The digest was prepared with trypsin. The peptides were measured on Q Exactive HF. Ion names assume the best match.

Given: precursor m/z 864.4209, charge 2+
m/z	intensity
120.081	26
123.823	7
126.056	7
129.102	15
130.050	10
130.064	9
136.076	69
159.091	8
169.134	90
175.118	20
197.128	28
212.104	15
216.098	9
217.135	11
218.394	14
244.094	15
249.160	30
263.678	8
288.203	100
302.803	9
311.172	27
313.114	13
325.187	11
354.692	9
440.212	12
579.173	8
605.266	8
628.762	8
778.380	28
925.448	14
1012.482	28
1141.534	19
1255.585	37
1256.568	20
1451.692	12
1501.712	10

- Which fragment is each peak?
  y1 +R: 175.118
y2 +L: 288.203
y7: 778.380
y8 +F: 925.448
y9 +S: 1012.482
y10 +E: 1141.534
y11 +N: 1255.585
y13 +PV: 1451.692
a2: 249.160
int. PV-CO: 169.134
int. PV: 197.128
int. NE-CO: 216.098
int. NE: 244.094
int. PVN: 311.172
int. PVNE: 440.212
imm F: 120.081
imm Y: 136.076

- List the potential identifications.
  YLPVNESFGFNGDLR (0.99)

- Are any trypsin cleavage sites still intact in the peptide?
  Zero missed sites.